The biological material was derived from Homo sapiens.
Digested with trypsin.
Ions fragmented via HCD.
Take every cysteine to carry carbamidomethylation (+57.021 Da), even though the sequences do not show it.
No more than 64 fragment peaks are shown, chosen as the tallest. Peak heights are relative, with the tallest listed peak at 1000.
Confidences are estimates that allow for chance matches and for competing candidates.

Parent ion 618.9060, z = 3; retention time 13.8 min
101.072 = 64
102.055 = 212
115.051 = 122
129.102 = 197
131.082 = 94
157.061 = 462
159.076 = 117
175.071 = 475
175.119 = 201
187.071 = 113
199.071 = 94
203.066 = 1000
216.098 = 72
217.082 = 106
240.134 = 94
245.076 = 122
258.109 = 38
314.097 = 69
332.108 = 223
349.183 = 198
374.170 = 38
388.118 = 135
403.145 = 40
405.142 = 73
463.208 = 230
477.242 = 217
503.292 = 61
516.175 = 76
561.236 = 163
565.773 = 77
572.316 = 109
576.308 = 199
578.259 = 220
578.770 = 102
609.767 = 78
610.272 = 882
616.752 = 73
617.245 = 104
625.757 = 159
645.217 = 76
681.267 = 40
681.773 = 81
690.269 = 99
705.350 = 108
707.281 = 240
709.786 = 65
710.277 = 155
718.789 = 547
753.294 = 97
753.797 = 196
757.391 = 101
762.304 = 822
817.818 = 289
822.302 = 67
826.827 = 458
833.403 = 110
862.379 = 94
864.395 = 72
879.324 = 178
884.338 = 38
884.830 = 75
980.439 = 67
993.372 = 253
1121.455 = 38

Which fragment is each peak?
m/z 101.072: immonium Q
m/z 102.055: immonium E
m/z 159.076: int(GE-CO)
m/z 175.071: a2
m/z 175.119: y1
m/z 187.071: int(GE)
m/z 199.071: int(ES-H2O)
m/z 203.066: b2
m/z 217.082: int(ES)
m/z 245.076: int(DE)
m/z 314.097: b3-H2O
m/z 332.108: b3
m/z 403.145: y6-NH3++
m/z 463.208: y3
m/z 561.236: y9++
m/z 616.752: y10-H2O++
m/z 617.245: y10-NH3++
m/z 625.757: y10++
m/z 681.267: y11-H2O++
m/z 707.281: y5
m/z 709.786: y12-H2O++
m/z 710.277: y12-NH3++
m/z 718.789: y12++
m/z 753.294: y13-H2O++
m/z 753.797: y13-NH3++
m/z 762.304: y13++
m/z 817.818: y14-H2O++
m/z 822.302: y6
m/z 826.827: y14++
m/z 879.324: y7
m/z 884.338: y15++
m/z 993.372: y8
m/z 1121.455: y9

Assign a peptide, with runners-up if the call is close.
SDESGEEKNGDEDCQR (prob. 0.99)

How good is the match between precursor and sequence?
The calculated m/z equals 618.9063; accordingly, the error equals -0.4 ppm.